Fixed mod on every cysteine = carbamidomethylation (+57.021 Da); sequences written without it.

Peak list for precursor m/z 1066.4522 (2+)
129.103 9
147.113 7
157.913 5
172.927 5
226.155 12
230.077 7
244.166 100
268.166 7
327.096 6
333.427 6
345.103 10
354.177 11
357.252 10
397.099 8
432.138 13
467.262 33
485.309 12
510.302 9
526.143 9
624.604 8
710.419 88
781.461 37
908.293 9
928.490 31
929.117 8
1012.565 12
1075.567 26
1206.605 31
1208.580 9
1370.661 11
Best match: DNDSESDYMFM[Oxidation]APGAGAIPK, 0.99
Modified residues: oxidation on M11 | Elemental formula: C90H134N22O34S2 | Calculated mass: 2130.8874 Da | Error: +1.1 ppm | From protein: Insulin receptor substrate 4 (IRS4, O14654) | Protein positions: 772-791 | Taxon: Homo sapiens | Precursor neutral mass: 2130.890 Da | Order taken from the database: D1-N2, E5-Y8, P13-A15, G16-A17
Matched peaks: 129.103 = y1-H2O; 147.113 = y1; 226.155 = y2-H2O; 230.077 = b2; 244.166 = y2; 327.096 = b3-H2O; 345.103 = b3; 354.177 = internal-PGAGA; 357.252 = y3; 432.138 = b4; 467.262 = internal-PGAGAI; 485.309 = y5; 710.419 = y8; 781.461 = y9; 908.293 = b8-H2O; 928.490 = y10; 1075.567 = y11; 1206.605 = y12

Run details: Material from Homo sapiens was analysed. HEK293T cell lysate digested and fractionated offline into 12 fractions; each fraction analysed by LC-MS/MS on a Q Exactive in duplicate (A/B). Experimental condition: strain: HEK293T; material: cells; method: Q Exactive, data-dependent MS/MS. Cleavage enzyme: trypsin. Fragmentation was carried out by HCD.